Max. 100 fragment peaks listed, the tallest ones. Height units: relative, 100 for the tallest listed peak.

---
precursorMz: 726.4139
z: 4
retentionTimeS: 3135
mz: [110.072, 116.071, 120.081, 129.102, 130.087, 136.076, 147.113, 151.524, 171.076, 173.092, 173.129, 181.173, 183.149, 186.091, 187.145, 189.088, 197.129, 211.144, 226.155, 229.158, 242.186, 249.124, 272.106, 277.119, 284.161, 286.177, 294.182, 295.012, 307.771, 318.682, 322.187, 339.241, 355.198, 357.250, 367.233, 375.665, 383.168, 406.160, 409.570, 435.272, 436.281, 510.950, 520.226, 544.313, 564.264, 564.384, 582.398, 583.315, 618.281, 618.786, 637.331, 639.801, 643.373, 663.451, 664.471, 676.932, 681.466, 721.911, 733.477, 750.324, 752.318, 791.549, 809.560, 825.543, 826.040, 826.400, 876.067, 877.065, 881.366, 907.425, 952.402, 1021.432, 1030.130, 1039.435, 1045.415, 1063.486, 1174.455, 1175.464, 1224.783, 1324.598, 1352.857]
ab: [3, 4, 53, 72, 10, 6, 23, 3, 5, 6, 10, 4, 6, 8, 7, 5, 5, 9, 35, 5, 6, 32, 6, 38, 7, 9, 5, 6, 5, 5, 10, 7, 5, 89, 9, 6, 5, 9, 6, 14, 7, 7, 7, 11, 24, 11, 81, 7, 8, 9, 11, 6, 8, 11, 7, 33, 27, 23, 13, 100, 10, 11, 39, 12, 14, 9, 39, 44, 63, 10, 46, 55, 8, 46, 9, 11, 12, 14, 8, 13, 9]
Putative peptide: RMFEGEMASLTAILKTNTVKVPKPIK, high
PTMs: none | Error: +2.8 ppm | Cleavages seen: 16 of 25 | Precursor neutral mass: 2901.626 Da
Assigned peaks:
mz,ion
147.113,y1
357.250,y3
582.398,y5
681.466,y6
809.560,y7
1224.783,y11
1352.857,y12
676.932,y12²⁺
733.477,y13²⁺
825.543,y15²⁺
876.067,y16²⁺
564.264,b4
750.324,b6
375.665,b6²⁺
881.366,b7
952.402,b8
1039.435,b9
520.226,b9²⁺
1324.598,b12
129.102,y1-H2O
130.087,y1-NH3
242.186,y2-H2O
339.241,y3-H2O
1021.432,b9-H2O
618.281,b11-H2O²⁺
721.911,parent-H2O⁴⁺
173.092,internal TA
183.149,internal PI-CO
197.129,internal VP
211.144,internal PI
226.155,internal PK
249.124,internal FE-CO
277.119,internal FE
286.177,internal LTA
120.081,imm. F
618.786,b11-H2O²⁺ isotope
826.040,y15²⁺ isotope

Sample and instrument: Sampled organism(s): Homo sapiens. Proteins were subjected to digestion with trypsin. The method of fragmentation was HCD.